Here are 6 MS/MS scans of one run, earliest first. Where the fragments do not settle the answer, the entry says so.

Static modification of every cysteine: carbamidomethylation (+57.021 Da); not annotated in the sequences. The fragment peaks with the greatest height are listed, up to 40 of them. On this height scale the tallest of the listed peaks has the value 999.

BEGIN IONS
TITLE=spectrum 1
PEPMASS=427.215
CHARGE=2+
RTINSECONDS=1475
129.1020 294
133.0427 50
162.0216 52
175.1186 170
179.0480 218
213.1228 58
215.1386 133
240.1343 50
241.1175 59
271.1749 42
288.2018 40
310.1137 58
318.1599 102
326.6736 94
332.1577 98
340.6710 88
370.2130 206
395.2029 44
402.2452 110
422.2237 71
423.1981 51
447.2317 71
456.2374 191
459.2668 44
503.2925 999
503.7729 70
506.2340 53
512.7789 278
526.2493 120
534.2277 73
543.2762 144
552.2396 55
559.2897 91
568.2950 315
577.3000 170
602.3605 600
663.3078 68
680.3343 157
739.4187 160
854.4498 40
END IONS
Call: KYIQAAC, 60%
Measured neutral mass: 852.415 Da
What each peak is: 133.0427 is imm C(cam) | 179.0480 is y1
Probable second peptide in the scan: KELGDHVTNLR (3+, m/z 427.90): 175.1186 is y1 | 288.2018 is y2 | 402.2452 is y3 | 503.2925 is y4 | 543.2762 is b5 | 602.3605 is y5 | 680.3343 is b6 | 739.4187 is y6 | 854.4498 is y7

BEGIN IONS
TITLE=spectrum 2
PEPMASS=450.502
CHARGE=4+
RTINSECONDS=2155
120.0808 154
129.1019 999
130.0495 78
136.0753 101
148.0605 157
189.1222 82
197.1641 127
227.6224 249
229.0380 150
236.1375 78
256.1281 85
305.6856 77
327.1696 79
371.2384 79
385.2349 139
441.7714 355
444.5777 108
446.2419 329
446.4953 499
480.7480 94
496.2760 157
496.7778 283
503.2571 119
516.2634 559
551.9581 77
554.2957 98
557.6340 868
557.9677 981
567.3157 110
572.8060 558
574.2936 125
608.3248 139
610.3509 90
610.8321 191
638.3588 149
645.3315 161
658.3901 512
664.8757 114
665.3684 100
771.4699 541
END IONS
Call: KARDLALAIRDSERQG, 90%
Chemical formula: C74H131N27O25; Species: Homo sapiens; Measured neutral mass: 1797.979 Da
What each peak is: 227.6224 is b4-NH3++ | 236.1375 is b4++ | 446.2419 is p-NH3++++ | 446.4953 is p-NH3++++ iso1 | 480.7480 is y8++ | 516.2634 is y9++ | 557.6340 is y15+++ | 557.9677 is y15+++ iso1 | 567.3157 is b5-NH3 | 572.8060 is y10++ | 608.3248 is y11++ | 638.3588 is b6-NH3 | 664.8757 is y12++

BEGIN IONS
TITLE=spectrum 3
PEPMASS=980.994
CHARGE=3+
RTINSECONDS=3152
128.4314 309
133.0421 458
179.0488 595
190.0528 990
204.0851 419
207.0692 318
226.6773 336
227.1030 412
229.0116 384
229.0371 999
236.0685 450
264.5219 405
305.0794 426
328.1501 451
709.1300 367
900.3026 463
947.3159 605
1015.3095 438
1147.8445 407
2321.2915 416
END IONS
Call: [Acetyl]-M[Oxidation]DPETCPCPSGGSCTCADSCKCEGC, 90%
Chemical formula: C107H169N33O48S8; Species: Homo sapiens; Measured neutral mass: 2939.960 Da
What each peak is: 133.0421 is imm C(cam) | 179.0488 is y1 | 190.0528 is b1 | 236.0685 is y2 | 305.0794 is b2 | 328.1501 is internal PET | 900.3026 is y7 | 1015.3095 is y8

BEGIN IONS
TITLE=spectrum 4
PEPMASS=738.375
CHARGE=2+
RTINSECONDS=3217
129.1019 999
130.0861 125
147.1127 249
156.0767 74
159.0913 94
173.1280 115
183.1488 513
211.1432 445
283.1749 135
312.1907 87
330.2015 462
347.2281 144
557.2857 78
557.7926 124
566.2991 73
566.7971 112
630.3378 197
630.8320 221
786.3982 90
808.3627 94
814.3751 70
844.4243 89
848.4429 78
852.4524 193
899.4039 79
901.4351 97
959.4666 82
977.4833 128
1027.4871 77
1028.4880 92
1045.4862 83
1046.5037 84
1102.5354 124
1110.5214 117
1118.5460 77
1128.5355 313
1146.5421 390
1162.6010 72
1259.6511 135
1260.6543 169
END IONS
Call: KTPVCSIDGSTPIT, 60%
Measured neutral mass: 1474.735 Da
What each peak is: 312.1907 is y3-H2O | 330.2015 is y3 | 557.2857 is y6-H2O | 901.4351 is b8 | 1027.4871 is b10-H2O | 1028.4880 is b10-NH3 | 1045.4862 is b10 | 1118.5460 is a11 | 1128.5355 is b11-H2O | 1146.5421 is b11

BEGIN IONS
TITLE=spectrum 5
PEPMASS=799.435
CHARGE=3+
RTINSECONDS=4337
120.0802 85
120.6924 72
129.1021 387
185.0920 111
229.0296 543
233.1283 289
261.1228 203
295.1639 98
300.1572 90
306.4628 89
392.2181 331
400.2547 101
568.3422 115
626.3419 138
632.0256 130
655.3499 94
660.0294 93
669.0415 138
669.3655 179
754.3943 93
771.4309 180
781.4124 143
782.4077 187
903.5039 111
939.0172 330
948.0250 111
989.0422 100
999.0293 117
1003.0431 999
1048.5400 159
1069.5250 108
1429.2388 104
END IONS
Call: KAVTPAPPIKRWELSSDQPYL, 90%
Chemical formula: C111H174N28O31; Species: Homo sapiens; Measured neutral mass: 2395.283 Da
What each peak is: 295.1639 is y2 | 392.2181 is y3 | 400.2547 is b4 | 568.3422 is b6 | 939.0172 is b17++ | 999.0293 is y17++ | 1003.0431 is b18++

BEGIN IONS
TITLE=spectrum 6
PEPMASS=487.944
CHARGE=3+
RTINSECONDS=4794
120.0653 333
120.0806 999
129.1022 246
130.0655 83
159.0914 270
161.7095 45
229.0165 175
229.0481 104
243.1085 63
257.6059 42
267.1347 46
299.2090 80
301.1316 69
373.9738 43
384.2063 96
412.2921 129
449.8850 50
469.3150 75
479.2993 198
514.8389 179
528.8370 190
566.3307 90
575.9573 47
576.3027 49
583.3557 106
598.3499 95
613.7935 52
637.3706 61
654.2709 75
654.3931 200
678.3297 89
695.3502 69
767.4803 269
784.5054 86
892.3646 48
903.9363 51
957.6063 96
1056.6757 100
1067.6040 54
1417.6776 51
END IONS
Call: KGILGNAIKWNFT, 99%
Chemical formula: C69H108N18O17; Species: Homo sapiens; Measured neutral mass: 1460.810 Da
What each peak is: 120.0653 is y1 | 120.0806 is imm F | 159.0914 is imm W | 243.1085 is internal GNA | 267.1347 is y2 | 299.2090 is b3 | 301.1316 is internal WN | 412.2921 is b4 | 469.3150 is b5 | 566.3307 is b6-NH3 | 583.3557 is b6 | 598.3499 is b11++ | 637.3706 is b7-NH3 | 654.3931 is b7 | 678.3297 is y5-NH3 | 695.3502 is y5 | 767.4803 is b8

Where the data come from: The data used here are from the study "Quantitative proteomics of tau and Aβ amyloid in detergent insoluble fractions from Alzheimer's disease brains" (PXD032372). Sample source (organism): Homo sapiens. Experimental condition: material: frontal cortex; clinical group: Alzheimer's disease. Proteolytic enzyme: Lys-N. Instrument: Orbitrap Eclipse (fragmentation by HCD).